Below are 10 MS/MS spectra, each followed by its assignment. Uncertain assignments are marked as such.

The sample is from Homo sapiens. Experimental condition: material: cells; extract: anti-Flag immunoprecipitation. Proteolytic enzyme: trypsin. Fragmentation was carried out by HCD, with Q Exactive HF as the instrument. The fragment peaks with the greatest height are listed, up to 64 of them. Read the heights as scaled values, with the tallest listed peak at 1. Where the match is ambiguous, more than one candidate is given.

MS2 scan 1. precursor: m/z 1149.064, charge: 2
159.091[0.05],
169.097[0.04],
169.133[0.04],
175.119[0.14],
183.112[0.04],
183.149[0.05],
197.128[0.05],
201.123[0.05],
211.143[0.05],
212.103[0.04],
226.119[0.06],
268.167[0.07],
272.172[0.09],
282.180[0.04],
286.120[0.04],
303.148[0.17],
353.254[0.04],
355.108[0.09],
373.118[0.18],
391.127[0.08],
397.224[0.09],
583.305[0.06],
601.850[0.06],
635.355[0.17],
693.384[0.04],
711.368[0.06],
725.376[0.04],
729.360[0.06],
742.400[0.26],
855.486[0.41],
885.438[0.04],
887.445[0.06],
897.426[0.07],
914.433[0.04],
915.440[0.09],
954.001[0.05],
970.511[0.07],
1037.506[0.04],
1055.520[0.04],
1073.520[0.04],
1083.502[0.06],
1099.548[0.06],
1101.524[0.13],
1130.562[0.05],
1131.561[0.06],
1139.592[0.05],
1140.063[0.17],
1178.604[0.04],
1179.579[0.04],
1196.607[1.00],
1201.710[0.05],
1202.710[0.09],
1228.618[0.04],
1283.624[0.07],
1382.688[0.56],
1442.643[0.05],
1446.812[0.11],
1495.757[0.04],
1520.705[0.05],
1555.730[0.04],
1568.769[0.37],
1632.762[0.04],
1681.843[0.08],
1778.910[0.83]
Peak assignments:
mz,ion
175.119,y1
742.400,y6
855.486,y7
970.511,y8
1099.548,y9
1196.607,y10
1382.688,y11
1568.769,y12
1681.843,y13
1778.910,y14
954.001,y15 2+
391.127,b3
729.360,b6
915.440,b7
1101.524,b8
1442.643,b11
1555.730,b12
725.376,y6-NH3
1178.604,y10-H2O
1179.579,y10-NH3
373.118,b3-H2O
897.426,b7-H2O
1083.502,b8-H2O
887.445,a7
1073.520,a8
1140.063,precursor-H2O 2+
183.149,internal PI-CO
211.143,internal PI
397.224,internal PIW
583.305,internal PIWW
159.091,Imm-W
Interpretation: E(me)SC(cam)KPIWWPEDIPWANVR
Confidence: good
Modified residues: methylation on E1 and carbamidomethylation on C3

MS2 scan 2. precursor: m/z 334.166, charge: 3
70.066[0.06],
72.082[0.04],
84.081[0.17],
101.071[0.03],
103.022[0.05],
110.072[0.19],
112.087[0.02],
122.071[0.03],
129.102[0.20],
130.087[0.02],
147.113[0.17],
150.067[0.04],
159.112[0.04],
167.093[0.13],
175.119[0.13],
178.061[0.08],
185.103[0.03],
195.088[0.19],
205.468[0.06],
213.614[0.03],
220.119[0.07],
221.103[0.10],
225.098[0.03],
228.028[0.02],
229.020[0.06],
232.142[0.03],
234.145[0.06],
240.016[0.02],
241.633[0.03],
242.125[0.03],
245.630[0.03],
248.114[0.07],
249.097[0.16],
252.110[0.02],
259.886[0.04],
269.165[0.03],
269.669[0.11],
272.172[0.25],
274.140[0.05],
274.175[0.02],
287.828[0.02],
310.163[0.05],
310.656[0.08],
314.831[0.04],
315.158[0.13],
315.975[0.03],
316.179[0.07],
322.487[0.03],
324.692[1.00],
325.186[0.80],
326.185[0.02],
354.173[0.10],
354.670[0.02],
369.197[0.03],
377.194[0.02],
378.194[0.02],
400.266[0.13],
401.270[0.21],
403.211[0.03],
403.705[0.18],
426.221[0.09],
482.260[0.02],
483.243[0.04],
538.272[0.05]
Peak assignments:
mz,ion
175.119,y1
232.142,y2
426.221,y3
213.614,y3 2+
483.243,y4
242.125,y4 2+
310.656,y5 2+
354.173,y6 2+
403.705,y7 2+
315.158,y8 3+
195.088,b2
167.093,a2
72.082,Imm-V
110.072,Imm-H
112.087,Imm-R-NH3
Interpretation: GHVSHGH(cam)GR
Confidence: tentative
Not ruled out: GHVSH(cam)GHGR - speculative
The peaks do not settle the modification site.

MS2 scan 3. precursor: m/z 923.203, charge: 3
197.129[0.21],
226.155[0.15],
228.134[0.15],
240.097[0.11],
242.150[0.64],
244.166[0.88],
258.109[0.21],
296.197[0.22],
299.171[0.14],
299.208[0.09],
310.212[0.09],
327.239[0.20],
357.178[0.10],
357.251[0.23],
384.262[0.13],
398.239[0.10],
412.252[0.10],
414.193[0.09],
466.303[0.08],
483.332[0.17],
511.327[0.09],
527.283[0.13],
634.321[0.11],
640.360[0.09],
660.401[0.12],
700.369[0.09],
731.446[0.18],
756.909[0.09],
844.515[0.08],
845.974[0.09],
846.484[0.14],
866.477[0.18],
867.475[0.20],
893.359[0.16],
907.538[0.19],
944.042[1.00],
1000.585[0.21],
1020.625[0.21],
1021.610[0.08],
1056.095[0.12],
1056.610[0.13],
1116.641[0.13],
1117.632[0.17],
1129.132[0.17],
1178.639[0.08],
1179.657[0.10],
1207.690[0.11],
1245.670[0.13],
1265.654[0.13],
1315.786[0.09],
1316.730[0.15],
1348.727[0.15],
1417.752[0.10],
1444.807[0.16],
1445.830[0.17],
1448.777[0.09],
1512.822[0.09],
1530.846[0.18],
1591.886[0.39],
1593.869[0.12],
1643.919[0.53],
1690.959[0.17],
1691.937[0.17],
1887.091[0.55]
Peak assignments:
mz,ion
244.166,y2
357.251,y3
907.538,y8
1020.625,y9
1315.786,y12
1444.807,y13
1591.886,y14
1690.959,y15
845.974,y15 2+
1887.091,y17
944.042,y17 2+
1000.585,y18 2+
1129.132,y20 2+
242.150,b3
412.252,b5
511.327,b6
640.360,b7
226.155,y2-H2O
1056.095,y19-NH3 2+
384.262,a5
483.332,a6
197.129,internal PV
228.134,internal GLG
240.097,internal EQ-H2O
258.109,internal EQ
296.197,internal PVV
310.212,internal LPV
357.178,internal VEQ
Interpretation: ALGLGVEQLPVVFED(-h2o)VVLHQATILPK
Confidence: fair
Not ruled out: ALGLGVEQLPVVFE(-h2o)DVVLHQATILPK - speculative
The peaks do not settle the modification site.

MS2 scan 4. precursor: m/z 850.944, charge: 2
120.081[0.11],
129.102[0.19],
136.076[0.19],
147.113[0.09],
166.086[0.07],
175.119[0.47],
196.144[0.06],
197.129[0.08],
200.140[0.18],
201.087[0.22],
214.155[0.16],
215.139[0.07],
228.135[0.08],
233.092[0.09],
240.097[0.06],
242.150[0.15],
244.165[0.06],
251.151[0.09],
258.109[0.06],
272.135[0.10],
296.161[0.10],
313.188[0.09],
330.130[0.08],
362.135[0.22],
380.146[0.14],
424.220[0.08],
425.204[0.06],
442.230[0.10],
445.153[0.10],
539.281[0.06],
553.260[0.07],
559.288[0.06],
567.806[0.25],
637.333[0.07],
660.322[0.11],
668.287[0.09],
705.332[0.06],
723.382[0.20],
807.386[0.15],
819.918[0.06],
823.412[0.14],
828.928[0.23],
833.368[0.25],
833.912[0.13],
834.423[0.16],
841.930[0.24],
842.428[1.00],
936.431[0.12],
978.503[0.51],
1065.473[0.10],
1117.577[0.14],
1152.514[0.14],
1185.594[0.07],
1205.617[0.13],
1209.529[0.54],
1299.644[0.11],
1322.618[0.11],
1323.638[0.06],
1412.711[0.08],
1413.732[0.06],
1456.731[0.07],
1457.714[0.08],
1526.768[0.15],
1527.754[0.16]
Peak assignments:
mz,ion
175.119,y1
978.503,y8
567.806,y9 2+
228.135,b2
723.382,b6
1185.594,b10
1299.644,b11
1412.711,b12
1526.768,b13
272.135,y2-NH3
1117.577,y9-NH3
559.288,y9-NH3 2+
1456.731,y12-NH3
200.140,a2
841.930,precursor-H2O 2+
842.428,precursor-NH3 2+
136.076,Imm-Y
Interpretation: NLD(-h2o)IERPTYTNLNR
Confidence: fair
Not ruled out: NLDIE(-h2o)RPTYTNLNR - speculative
The peaks do not settle the modification site.

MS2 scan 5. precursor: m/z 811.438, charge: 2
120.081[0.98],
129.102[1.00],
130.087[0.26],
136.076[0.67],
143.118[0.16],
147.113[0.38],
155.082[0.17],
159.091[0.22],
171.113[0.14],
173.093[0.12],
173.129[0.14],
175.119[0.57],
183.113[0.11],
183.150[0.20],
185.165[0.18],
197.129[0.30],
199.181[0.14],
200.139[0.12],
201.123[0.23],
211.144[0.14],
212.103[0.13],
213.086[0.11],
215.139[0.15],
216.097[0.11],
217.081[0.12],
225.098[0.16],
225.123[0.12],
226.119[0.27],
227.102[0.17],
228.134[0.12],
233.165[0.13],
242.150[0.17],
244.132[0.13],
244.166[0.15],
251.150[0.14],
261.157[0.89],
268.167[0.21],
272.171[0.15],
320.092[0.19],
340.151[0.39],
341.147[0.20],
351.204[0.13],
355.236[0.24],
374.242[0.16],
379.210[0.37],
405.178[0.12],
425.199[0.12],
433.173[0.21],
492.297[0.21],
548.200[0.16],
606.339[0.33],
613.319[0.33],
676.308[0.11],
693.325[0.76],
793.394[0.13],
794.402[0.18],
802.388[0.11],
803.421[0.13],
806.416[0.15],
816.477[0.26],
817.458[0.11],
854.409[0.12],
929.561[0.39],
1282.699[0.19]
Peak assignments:
mz,ion
147.113,y1
261.157,y2
374.242,y3
693.325,y6
806.416,y7
242.150,b2
379.210,b3
492.297,b4
606.339,b5
816.477,b7
929.561,b8
129.102,y1-H2O
130.087,y1-NH3
244.132,y2-NH3
676.308,y6-NH3
225.123,b2-NH3
320.092,internal PAC(triox)
Interpretation: LQHINPLLPAC(triox)LNK
Confidence: good
Modified residues: trioxidation on C11

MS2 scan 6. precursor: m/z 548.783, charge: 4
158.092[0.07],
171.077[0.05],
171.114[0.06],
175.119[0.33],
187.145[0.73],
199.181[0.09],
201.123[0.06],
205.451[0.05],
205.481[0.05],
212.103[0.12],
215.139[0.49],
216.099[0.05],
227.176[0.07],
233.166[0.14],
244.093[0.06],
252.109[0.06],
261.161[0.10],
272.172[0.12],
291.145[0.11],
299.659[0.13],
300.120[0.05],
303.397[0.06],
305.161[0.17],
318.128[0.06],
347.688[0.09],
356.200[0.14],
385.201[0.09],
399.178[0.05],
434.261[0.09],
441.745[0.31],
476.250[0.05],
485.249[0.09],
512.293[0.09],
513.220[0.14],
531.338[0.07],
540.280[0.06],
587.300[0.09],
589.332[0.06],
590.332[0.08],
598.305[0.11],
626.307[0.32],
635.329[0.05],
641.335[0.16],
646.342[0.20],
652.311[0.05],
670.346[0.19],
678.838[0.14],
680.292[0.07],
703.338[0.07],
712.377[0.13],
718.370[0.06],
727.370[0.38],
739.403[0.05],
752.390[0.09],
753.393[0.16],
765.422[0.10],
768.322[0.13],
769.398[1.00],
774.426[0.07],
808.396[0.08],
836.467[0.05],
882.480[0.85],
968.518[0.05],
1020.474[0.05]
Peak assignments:
mz,ion
434.261,y4
646.342,y6
774.426,y7
968.518,y8
635.329,y11 2+
678.838,y12 2+
727.370,y13 2+
485.249,y13 3+
399.178,b3
513.220,b4
626.307,b5
476.250,y8-NH3 2+
718.370,y13-H2O 2+
Interpretation: FNHNLLPSETAH(cam)KPDLSSK
Confidence: fair

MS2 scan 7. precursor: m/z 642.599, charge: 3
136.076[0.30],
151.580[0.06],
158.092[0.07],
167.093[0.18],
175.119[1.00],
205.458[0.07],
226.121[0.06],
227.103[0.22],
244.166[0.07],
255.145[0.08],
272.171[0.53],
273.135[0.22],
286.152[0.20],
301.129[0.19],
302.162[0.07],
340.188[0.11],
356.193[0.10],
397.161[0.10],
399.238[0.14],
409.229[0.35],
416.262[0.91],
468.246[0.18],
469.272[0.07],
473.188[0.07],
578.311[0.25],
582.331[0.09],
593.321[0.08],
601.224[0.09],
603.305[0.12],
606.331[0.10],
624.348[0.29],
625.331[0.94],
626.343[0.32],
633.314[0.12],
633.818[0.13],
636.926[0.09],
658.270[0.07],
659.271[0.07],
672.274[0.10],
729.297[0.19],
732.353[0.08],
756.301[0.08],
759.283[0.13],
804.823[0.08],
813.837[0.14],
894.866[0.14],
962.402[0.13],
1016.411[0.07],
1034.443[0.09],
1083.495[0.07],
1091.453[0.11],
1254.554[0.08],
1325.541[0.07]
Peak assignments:
mz,ion
175.119,y1
272.171,y2
409.229,y3
603.305,y4
302.162,y4 2+
732.353,y5
962.402,y7
1091.453,y8
1325.541,y10
756.301,y12 2+
894.866,y14 2+
301.129,b2
672.274,b6
759.283,b12 2+
158.092,y1-NH3
255.145,y2-NH3
473.188,y7-NH3 2+
804.823,y13-NH3 2+
397.161,b3-H2O
273.135,a2
636.926,precursor-NH3 3+
136.076,Imm-Y
Interpretation: HYNGEAYEDDEH(cam)HPR
Confidence: good
Modified residues: carbamidomethylation on H12

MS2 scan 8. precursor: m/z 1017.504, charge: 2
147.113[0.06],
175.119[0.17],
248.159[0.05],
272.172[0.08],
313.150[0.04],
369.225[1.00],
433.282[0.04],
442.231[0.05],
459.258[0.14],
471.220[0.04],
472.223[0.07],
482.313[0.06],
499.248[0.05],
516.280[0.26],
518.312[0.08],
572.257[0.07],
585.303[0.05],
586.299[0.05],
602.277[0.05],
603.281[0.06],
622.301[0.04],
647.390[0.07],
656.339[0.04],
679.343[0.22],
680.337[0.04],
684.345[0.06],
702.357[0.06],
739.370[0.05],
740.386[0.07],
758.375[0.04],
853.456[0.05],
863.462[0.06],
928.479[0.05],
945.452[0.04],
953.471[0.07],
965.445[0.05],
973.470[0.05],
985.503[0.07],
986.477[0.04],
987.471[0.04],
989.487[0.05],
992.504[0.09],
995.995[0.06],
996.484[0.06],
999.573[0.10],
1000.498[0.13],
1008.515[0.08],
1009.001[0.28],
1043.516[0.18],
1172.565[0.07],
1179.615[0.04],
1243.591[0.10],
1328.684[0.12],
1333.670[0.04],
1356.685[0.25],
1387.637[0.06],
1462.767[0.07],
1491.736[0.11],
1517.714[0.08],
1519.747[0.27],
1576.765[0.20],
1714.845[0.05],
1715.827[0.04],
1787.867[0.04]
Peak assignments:
mz,ion
175.119,y1
647.390,y5
863.462,y7
992.504,y8
1462.767,y12
1714.845,y14
572.257,b4
1387.637,b11
1008.515,precursor-H2O 2+
1009.001,precursor-NH3 2+
Interpretation: YRHDEN(deam)ILESEPIVYR
Confidence: tentative

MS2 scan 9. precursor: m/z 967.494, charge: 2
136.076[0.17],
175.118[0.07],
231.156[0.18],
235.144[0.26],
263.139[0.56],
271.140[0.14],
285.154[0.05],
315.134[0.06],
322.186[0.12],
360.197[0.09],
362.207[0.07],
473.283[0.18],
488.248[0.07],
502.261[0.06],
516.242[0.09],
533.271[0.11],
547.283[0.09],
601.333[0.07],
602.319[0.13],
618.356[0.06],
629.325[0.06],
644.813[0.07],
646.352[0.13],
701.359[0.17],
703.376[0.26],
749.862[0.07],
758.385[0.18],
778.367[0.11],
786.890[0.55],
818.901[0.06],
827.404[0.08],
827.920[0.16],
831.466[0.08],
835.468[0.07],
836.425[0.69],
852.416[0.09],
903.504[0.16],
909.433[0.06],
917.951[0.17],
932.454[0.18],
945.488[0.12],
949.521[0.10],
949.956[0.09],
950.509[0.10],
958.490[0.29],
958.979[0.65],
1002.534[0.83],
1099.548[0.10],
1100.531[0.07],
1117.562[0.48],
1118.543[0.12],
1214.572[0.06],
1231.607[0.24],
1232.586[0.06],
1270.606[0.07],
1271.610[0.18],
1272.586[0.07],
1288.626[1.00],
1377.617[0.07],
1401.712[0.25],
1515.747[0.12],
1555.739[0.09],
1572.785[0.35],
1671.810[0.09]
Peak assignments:
mz,ion
175.118,y1
502.261,y8 2+
1117.562,y9
1231.607,y10
1288.626,y11
644.813,y11 2+
1401.712,y12
701.359,y12 2+
1515.747,y13
758.385,y13 2+
1572.785,y14
786.890,y14 2+
836.425,y15 2+
917.951,y16 2+
263.139,b2
362.207,b3
533.271,b5
646.352,b6
703.376,b7
1099.548,y9-H2O
1100.531,y9-NH3
1214.572,y10-NH3
1270.606,y11-H2O
1271.610,y11-NH3
749.862,y13-NH3 2+
1555.739,y14-NH3
778.367,y14-NH3 2+
827.920,y15-NH3 2+
909.433,y16-NH3 2+
516.242,b5-NH3
629.325,b6-NH3
235.144,a2
618.356,a6
958.490,precursor-H2O 2+
958.979,precursor-NH3 2+
271.140,internal VGN
285.154,internal GNL
136.076,Imm-Y
Interpretation: VYVGNLGNNGNKTE(cam)LER
Confidence: speculative
Not ruled out: VYVGNLGNNGNKTELE(cam)R - speculative; VYVGNLGNNGNK(cam)TELER - speculative
The peaks do not settle the modification site.

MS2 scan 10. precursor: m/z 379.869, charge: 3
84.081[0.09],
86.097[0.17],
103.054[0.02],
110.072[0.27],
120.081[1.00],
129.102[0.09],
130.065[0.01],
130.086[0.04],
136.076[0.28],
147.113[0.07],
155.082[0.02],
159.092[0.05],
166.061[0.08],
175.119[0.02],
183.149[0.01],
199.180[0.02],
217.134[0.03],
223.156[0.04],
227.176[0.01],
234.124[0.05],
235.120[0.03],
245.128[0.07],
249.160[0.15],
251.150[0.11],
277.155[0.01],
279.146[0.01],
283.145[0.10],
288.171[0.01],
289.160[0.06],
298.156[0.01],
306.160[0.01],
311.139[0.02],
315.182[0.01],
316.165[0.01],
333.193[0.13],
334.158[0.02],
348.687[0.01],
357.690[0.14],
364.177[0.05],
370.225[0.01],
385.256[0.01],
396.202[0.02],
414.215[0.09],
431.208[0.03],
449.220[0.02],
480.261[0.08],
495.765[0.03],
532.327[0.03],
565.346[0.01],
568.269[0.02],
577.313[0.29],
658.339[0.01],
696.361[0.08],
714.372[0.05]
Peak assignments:
mz,ion
147.113,y1
333.193,y2
480.261,y3
577.313,y4
289.160,y4 2+
714.372,y5
357.690,y5 2+
495.765,y7 2+
311.139,b2
658.339,b5
129.102,y1-H2O
130.086,y1-NH3
315.182,y2-H2O
316.165,y2-NH3
283.145,a2
217.134,internal PF-CO
223.156,internal IH-CO
235.120,internal HP
245.128,internal PF
249.160,internal YI-CO
251.150,internal IH
277.155,internal YI
414.215,internal YIH
431.208,internal PFW
568.269,internal HPFW
84.081,Imm-K-NH3
86.097,Imm-L/I
110.072,Imm-H
120.081,Imm-F
136.076,Imm-Y
159.092,Imm-W
Interpretation: FYIHPFWK
Confidence: firm
Modified residues: none